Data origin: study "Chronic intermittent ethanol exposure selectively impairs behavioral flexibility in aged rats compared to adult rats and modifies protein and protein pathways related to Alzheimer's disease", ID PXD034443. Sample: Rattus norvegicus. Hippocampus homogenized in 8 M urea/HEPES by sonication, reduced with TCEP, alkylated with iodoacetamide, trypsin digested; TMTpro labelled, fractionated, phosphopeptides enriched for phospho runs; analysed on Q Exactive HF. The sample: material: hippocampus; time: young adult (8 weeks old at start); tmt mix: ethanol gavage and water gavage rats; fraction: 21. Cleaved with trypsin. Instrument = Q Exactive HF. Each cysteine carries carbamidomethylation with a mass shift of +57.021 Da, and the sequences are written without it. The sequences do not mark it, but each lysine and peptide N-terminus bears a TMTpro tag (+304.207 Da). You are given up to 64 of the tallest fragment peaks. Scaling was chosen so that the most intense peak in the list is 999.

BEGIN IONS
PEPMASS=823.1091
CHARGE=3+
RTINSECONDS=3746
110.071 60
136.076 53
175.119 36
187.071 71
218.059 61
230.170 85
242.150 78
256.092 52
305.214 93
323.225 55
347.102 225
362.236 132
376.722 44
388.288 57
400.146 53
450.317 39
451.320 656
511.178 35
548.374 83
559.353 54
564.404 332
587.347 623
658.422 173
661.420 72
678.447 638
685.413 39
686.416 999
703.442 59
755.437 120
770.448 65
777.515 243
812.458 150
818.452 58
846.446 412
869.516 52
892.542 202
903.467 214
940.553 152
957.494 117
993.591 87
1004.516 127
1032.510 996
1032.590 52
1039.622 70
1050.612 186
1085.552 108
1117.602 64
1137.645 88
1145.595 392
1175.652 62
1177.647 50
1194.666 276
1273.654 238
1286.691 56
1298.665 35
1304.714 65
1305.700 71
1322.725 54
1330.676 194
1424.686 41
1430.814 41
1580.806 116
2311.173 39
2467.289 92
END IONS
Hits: {"GPQVCGELQGSGTDVNLK": "secure"}
Molecular formula: C92[13C]14H177N25[15N]4O35S | Mass error: +0.9 ppm | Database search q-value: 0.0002 | Protein match: AHNAK nucleoprotein (Ahnak, A0ABK0LFP9) | Residues: 5228-5245 | Measured neutral mass: 2466.305 Da | Stretches of unproven order: P2-Q3
Peak assignments:
- GE internal, 187.071
- CG internal, 218.059
- LQ internal, 242.150
- cleaved tag, 305.214
- CGE internal, 347.102
- b1, 362.236
- y1, 451.320
- a3, 559.353
- y2, 564.404
- b3, 587.347
- a4, 658.422
- y3-17, 661.420
- y3, 678.447
- b4, 686.416
- y4, 777.515
- a5, 818.452
- b5, 846.446
- y5, 892.542
- b6, 903.467
- y6, 993.591
- a7, 1004.516
- b7, 1032.510
- y7, 1050.612
- a8, 1117.602
- y8, 1137.645
- b8, 1145.595
- y9-17, 1177.647
- y9, 1194.666
- b9, 1273.654
- y10-18, 1304.714
- y10-17, 1305.700
- y10, 1322.725
- b10, 1330.676